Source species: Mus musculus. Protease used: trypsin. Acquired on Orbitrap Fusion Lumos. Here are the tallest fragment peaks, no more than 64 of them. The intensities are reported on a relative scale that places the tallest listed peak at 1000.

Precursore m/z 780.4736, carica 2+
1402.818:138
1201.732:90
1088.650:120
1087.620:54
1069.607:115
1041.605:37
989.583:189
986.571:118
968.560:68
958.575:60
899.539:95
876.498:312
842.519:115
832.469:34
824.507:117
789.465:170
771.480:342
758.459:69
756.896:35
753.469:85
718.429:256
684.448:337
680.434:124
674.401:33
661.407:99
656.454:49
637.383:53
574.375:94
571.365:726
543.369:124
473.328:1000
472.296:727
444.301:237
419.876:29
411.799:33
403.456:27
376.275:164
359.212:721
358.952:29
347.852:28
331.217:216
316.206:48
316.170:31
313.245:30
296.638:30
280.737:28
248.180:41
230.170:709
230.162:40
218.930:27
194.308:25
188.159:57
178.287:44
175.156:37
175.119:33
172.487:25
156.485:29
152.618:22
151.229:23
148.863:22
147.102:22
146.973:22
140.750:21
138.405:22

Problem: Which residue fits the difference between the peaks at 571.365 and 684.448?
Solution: The gap equals 113.083 and corresponds to leucine or isoleucine (L/I), which has a residue mass of 113.084.

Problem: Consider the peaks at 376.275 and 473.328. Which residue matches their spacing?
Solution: The gap is 97.053, which matches proline (P), residue mass 97.053.

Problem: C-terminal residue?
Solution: K, lysine.

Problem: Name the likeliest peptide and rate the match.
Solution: [TMT6plex]-EIVLSAGSTPK[TMT6plex] 99%

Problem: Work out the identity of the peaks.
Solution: 230.170 = intact tag; 331.217 = a1; 359.212 = b1; 376.275 = y1; 444.301 = a2; 472.296 = b2; 473.328 = y2; 543.369 = a3; 571.365 = b3; 574.375 = y3; 656.454 = a4; 661.407 = y4; 684.448 = b4; 718.429 = y5; 753.469 = b5-H2O; 771.480 = b5; 789.465 = y6; 824.507 = b6-H2O; 842.519 = b6; 876.498 = y7; 899.539 = b7; 958.575 = a8; 968.560 = b8-H2O; 986.571 = b8; 989.583 = y8; 1069.607 = b9-H2O; 1087.620 = b9; 1088.650 = y9; 1201.732 = y10

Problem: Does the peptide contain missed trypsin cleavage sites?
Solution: No site was missed.

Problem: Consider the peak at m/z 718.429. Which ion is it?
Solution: The annotation at m/z 718.429 is y5, which stands for the last 5 residues (GSTPK), charge 1+.

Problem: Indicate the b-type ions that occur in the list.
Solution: b1, b2, b3, b4, b5, b6, b7, b8 and b9.

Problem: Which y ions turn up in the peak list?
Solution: y1, y2, y3, y4, y5, y6, y7, y8, y9 and y10.